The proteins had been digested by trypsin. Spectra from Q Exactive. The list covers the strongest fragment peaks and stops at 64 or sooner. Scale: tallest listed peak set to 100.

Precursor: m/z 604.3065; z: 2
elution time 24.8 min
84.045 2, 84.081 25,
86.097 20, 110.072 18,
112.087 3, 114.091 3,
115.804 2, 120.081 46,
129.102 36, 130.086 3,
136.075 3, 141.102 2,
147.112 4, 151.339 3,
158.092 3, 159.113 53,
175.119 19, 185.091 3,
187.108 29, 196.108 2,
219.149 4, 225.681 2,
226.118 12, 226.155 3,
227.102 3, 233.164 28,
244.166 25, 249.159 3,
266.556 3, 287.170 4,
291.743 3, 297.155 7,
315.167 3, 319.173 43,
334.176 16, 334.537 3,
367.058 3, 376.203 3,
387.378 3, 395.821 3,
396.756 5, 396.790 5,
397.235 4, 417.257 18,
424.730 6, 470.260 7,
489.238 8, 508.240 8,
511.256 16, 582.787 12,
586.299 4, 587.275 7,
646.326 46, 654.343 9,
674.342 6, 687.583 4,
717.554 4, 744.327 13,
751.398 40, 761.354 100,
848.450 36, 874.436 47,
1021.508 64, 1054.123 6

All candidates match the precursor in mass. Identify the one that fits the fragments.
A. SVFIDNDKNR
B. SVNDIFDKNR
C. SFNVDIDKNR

SVFIDNDKNR (A). Matched b and y ions: 9 for A, 5 for B and 2 for C.

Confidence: 0.99
Ions assigned: 761.354 (y6), 1021.508 (y8), 159.113 (a2), 874.436 (y7), 120.081 (Imm-F), 646.326 (y5), 187.108 (b2), 84.081 (Imm-K-NH3), 86.097 (Imm-L/I), 175.119 (y1), 417.257 (y3), 511.256 (y8++), 334.176 (b3), 744.327 (y6-NH3), 508.240 (b9-H2O++), 158.092 (y1-NH3), 112.087 (Imm-R-NH3)